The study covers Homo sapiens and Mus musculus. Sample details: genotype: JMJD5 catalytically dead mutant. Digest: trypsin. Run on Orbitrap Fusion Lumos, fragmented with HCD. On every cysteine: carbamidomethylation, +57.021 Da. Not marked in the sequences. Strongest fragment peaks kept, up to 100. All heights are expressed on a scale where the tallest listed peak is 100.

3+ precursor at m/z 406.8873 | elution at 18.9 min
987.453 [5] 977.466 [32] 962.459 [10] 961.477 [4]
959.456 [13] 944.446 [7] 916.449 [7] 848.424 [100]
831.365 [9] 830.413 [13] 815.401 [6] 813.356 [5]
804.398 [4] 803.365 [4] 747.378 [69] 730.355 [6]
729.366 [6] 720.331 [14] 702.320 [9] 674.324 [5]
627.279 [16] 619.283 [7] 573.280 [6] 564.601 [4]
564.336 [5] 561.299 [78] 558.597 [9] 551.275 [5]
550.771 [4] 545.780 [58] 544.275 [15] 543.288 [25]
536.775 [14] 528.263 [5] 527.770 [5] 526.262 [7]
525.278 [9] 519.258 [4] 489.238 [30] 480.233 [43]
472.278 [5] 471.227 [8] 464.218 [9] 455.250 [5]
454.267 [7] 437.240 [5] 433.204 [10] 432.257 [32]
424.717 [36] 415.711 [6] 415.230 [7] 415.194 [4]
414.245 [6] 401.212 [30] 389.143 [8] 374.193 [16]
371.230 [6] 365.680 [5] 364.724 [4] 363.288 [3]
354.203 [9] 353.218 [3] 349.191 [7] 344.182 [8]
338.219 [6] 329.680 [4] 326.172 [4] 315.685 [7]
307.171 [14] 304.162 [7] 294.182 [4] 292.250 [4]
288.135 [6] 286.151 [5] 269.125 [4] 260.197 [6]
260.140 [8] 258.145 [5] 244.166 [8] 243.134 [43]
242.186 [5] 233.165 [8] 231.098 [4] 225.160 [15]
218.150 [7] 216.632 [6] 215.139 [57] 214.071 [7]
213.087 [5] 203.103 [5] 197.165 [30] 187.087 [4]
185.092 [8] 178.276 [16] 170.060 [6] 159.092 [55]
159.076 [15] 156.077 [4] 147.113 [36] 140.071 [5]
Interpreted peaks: y1 = 147.113; y3 = 432.257; y3 2+ = 216.632; y4 = 561.299; y5 = 747.378; y5 2+ = 374.193; y6 = 848.424; y6 2+ = 424.717; y7 = 977.466; y7 2+ = 489.238; y8 2+ = 545.780; b2 = 242.186; b3 = 371.230; b4 = 472.278; b5 2+ = 329.680; b8 2+ = 536.775; y2-H2O = 258.145; y3-H2O = 414.245; y3-NH3 = 415.230; y4-H2O = 543.288; y4-NH3 = 544.275; y5-H2O = 729.366; y5-NH3 = 730.355; y5-NH3 2+ = 365.680; y6-H2O = 830.413; y6-H2O 2+ = 415.711; y7-H2O = 959.456; y7-H2O 2+ = 480.233; b2-NH3 = 225.160; b3-H2O = 353.218; b3-NH3 = 354.203; b4-H2O = 454.267; b4-NH3 = 455.250; b8-H2O 2+ = 527.770; b8-NH3 2+ = 528.263; parent-NH3 3+ = 401.212; ET-CO internal = 203.103; ET-H2O internal = 213.087; LE-CO internal = 215.139; ET internal = 231.098; LE internal = 243.134; TW-CO internal = 260.140; ER internal = 286.151; TW internal = 288.135; LET-H2O internal = 326.172; LET internal = 344.182; ERE internal = 415.194; TWER internal = 573.280; imm(W) = 159.092
Peptide call: KLETWEREK, 99%
Mods: none; Mass error: -0.3 ppm; Intensity explained: 72%; Bonds covered: 7 of 8; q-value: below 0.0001; From protein: Centrosomal P4.1-associated protein (CPAP, Q9HC77); Order taken from the database: R7-E8